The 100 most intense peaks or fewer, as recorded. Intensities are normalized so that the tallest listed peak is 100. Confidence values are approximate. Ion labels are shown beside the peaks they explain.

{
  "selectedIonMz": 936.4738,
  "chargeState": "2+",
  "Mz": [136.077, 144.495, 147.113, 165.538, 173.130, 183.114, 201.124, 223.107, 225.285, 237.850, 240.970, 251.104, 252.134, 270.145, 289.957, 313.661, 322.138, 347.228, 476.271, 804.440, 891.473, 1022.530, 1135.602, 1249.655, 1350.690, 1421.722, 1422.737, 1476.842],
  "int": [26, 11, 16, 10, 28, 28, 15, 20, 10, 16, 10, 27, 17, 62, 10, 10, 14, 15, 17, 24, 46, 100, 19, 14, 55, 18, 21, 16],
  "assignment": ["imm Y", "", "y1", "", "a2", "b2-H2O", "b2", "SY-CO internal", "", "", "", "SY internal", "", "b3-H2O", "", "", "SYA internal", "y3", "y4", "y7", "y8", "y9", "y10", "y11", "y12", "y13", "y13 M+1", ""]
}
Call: VTSYATNLMSSLQESLK
Assignment confidence: almost certain
Other possibilities: none found
Calculated monoisotopic mass: 1870.9346 Da
Intensity explained: 84%
Bond coverage: 11 of 16
From protein: Flotillin-like protein FloT (floT, O32076)
Species: Bacillus subtilis
Measured neutral mass: 1870.933 Da

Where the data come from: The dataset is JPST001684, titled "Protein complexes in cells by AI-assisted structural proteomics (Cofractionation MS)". Sample origin: Bacillus subtilis subsp. subtilis str. 168. The sample: strain: 168. Proteins were subjected to digestion with trypsin. Instrument used: Q Exactive.